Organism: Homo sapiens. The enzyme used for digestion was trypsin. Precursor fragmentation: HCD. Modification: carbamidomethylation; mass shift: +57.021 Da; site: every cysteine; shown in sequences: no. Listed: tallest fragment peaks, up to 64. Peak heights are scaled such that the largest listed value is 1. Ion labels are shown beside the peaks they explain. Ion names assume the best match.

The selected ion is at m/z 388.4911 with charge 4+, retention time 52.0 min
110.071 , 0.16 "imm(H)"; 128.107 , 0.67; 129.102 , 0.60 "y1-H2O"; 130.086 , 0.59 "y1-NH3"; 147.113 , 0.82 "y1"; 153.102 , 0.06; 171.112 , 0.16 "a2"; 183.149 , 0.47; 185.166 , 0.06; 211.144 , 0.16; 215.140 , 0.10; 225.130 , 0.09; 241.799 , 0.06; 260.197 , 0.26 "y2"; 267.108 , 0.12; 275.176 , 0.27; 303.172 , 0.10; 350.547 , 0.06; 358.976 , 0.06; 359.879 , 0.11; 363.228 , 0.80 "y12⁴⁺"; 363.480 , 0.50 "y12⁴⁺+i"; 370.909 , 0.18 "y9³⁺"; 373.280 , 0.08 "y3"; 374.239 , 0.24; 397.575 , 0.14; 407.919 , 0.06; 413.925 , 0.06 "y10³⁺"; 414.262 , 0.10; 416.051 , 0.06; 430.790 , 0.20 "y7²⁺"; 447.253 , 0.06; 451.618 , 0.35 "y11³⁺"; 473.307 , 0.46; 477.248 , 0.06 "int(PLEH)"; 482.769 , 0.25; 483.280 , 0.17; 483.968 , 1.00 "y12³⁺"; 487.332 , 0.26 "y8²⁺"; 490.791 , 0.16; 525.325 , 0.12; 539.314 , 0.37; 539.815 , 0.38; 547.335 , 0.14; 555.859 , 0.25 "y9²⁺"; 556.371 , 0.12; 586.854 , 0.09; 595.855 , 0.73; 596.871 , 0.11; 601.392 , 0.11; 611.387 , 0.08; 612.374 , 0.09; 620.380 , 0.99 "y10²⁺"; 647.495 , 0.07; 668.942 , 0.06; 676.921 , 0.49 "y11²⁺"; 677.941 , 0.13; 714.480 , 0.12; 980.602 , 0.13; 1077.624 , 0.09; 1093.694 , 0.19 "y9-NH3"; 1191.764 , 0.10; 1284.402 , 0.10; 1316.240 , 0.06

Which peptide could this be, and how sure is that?
TPLEHIFRAILIK (firm, 99%)